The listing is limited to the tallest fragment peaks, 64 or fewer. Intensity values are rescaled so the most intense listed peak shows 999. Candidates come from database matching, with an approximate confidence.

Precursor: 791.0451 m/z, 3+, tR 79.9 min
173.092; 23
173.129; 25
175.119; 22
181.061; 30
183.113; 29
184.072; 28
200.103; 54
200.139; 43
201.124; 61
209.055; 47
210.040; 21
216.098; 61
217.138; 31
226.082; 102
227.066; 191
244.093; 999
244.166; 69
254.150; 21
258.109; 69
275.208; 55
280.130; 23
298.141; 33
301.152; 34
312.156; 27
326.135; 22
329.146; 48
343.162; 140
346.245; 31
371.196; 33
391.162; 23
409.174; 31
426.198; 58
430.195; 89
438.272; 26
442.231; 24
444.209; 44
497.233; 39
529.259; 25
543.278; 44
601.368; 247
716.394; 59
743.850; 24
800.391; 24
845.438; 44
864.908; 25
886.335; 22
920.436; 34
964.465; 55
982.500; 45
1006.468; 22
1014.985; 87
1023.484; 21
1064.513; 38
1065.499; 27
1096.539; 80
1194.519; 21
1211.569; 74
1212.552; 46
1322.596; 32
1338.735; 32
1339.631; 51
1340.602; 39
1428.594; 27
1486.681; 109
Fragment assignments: int. TA (173.092); int. VT-CO (173.129); int. VT-H2O (183.113); int. AQ (200.103); int. AK (200.139); int. VT (201.124); a2 (216.098); b2-H2O (226.082); b2-NH3 (227.066); b2 (244.093); int. QE (258.109); y2 (275.208); int. TAQ (301.152); b3-NH3 (326.135); int. AQE (329.146); b3 (343.162); y3 (346.245); int. QEI (371.196); int. FQD (391.162); b4-H2O (426.198); int. TAQE (430.195); int. AQEI (442.231); b4 (444.209); b5-H2O (497.233); y6 (601.368); y7 (716.394); y13++ (743.850); y14++ (800.391); y8 (845.438); y15++ (864.908); y16-NH3++ (920.436); y17++ (964.465); y9 (982.500); y18-NH3++ (1006.468); y18++ (1014.985); y19++ (1064.513); y10 (1096.539); y11 (1211.569); y12-NH3 (1322.596); y12 (1339.631); y13 (1486.681)
Peptide candidates:
1) DQVTAQEIFQDNHEDGPTAKK (prob. 0.99)
Elemental formula: C100H155N29O38 | Monoisotopic mass: 2370.1088 Da | Share of listed intensity explained: 82% | Bonds covered: 15 of 20 | Species: Homo sapiens | Neutral mass: 2370.113 Da

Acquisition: Organism: Homo sapiens. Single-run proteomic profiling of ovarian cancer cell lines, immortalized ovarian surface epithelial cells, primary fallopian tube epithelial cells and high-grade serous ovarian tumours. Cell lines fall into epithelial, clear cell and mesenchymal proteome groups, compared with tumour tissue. The sample: material: cell line; strain: OVCAR5. Protease used: trypsin. Fragment ions were generated by HCD.